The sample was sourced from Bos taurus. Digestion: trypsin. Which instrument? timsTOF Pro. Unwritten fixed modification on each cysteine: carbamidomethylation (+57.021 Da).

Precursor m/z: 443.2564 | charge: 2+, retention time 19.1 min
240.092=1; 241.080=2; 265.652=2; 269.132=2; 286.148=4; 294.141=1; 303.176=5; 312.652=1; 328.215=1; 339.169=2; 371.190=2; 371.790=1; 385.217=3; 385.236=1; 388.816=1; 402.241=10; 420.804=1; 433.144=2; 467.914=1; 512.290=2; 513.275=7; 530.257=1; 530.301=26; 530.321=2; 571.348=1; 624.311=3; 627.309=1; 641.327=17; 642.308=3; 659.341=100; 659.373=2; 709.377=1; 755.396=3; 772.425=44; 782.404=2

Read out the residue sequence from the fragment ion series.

Charge 2+ and m/z 443.2564 put the neutral mass of the precursor at 884.498 Da.

We read the y series from the C-terminus, starting from water plus a proton (19.018):
y2 303.176: +284.158 = a mass that would fit Q + R
y3 402.241: +99.065 = V
y4 530.301: +128.060 = Q
y5 659.341: +129.040 = E
y6 772.425: +113.084 = L/I
MH+ - last y ion: 113.08 = L/I

Putting the steps together: LLEQV<284.158>. This is not a full sequence. L is written for L/I.

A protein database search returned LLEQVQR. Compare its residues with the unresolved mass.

The gap of 284.158 is QR, calculated 284.160.
Total: 884.508 Da calculated, 884.498 Da from the precursor.

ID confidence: 0.99
Identified fragments:
303.176	y_2
402.241	y_3
530.301	y_4
265.652	y_4^2+
659.341	y_5
772.425	y_6
286.148	y_2-17
385.217	y_3-17
512.290	y_4-18
513.275	y_4-17
641.327	y_5-18
642.308	y_5-17
755.396	y_6-17
328.215	a_3
371.190	int LEQ